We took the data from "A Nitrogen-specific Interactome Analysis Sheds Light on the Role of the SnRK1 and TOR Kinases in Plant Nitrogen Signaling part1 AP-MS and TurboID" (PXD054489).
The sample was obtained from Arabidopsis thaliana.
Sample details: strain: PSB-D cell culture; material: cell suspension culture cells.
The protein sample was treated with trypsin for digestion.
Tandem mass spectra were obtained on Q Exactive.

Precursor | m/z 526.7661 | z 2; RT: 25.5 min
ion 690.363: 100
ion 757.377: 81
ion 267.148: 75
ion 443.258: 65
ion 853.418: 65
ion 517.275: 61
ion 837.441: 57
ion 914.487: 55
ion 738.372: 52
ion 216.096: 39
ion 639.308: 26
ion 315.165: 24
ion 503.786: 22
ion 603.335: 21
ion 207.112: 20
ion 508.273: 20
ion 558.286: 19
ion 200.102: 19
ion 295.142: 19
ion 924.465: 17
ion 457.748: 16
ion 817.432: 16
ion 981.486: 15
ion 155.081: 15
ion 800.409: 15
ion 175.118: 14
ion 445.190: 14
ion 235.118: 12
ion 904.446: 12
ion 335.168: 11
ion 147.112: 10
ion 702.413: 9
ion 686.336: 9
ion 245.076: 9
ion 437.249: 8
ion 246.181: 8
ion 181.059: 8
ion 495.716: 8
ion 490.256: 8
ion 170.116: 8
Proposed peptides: {"AGAYSDELVK": 0.99}
Molecular formula: C46H73N11O17
Theoretical neutral mass: 1051.5186 Da
Error: -0.9 ppm
Explained intensity: 19%
Backbone bonds with an ion: 7 of 9
Precursor neutral mass: 1051.518 Da
Peaks accounted for: y1 at 147.112 | b3 at 200.102 | y2 at 246.181 | internal-SDEL at 445.190 | y5 at 603.335 | y6 at 690.363 | y8 at 924.465 | y9 at 981.486